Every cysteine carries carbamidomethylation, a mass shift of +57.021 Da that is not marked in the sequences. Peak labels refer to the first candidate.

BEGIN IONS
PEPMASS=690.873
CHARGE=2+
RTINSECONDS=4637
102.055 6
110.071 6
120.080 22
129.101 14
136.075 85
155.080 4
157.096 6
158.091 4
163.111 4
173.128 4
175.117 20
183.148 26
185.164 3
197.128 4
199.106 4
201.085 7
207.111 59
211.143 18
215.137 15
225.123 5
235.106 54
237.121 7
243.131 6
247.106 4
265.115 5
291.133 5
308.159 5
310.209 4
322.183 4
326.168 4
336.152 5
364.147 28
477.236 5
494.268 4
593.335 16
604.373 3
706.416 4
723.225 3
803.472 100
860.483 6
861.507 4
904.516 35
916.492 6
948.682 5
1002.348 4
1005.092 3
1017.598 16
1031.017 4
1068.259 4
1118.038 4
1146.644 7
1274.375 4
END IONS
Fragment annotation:
ion	m/z
y1	175.12
y2	322.18
y4	494.27
y5	593.34
y6	706.42
y7	803.47
y8	904.52
y9	1017.60
y10	1146.64
b2	235.11
b3	364.15
y1-NH3	158.09
a2	207.11
a3	336.15
int PI-CO	183.15
int LT-H2O	197.13
int TP	199.11
int AE	201.09
int PI	211.14
int LT	215.14
int EL-H2O	225.12
int EL	243.13
int PIV	310.21
E immonium	102.06
F immonium	120.08
Y immonium	136.08
Best match: YAELTPIVATFR 0.90
Mods: none
Chemical formula: C65H101N15O18
Bond coverage: 9 of 11
Protein: Peptide chain release factor 1 (prfA, Q9K4E4)
Location: 38-49
Species: Streptomyces coelicolor
Neutral mass: 1379.731 Da
Order not fixed by the main ion series: Y1-A2, A9-T10

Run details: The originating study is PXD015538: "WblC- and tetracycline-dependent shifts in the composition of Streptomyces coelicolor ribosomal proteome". The sample under study is from Streptomyces coelicolor A3(2). Conditions of this sample: strain: A3(2); material: 70S ribosome fraction; genotype: wblC deletion mutant; treatment: tetracycline; dose: 0.25 µg/ml; time: 2 h. Proteolytic enzyme: trypsin. For these measurements the instrument was Q Exactive and fragmentation was done by HCD.